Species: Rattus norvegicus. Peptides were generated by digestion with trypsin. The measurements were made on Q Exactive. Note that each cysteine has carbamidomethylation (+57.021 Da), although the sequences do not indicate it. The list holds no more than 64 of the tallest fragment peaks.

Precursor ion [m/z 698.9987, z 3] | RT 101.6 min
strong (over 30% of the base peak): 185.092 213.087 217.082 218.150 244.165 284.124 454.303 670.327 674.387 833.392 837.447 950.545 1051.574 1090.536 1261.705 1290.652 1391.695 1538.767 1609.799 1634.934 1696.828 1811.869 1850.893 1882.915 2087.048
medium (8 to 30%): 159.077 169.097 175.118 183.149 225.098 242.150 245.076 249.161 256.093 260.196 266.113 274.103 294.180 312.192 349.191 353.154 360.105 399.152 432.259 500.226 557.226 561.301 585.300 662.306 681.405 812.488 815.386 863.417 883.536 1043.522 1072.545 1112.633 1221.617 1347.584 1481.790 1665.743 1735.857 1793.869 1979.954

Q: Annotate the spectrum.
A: y_2 +AK 218.150, y_3 +M 349.191, y_9 1090.536, y_11 +SL 1290.652, y_12 +T 1391.695, y_13 +F 1538.767, y_14 +A 1609.799, y_15 +S 1696.828, y_16 +D 1811.869, y_17 +A 1882.915, y_18 +P 1979.954, b_2 +DP 213.087, b_3 +A 284.124, b_4 +D 399.152, b_6 +SA 557.226, y_16-H2O 1793.869, b_3-H2O 266.113, b_13-H2O 2+ 670.327, a_2 185.092, internal SA 159.077, internal PA 169.097, internal ADS-H2O 256.093, internal ADS 274.103

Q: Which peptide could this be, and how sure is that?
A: {"DPADSAFTSLPVREEMMAK": "near certain, 99%"}

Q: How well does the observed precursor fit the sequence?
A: From the calculated m/z, 698.9993, an error of -0.9 ppm follows.

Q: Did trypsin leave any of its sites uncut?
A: Cleavage was missed after R13, for a total of 1.

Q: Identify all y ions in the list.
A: y2, y3, y9, y11, y12, y13, y14, y15, y16, y17 and y18.

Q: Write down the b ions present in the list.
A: b2, b3, b4 and b6.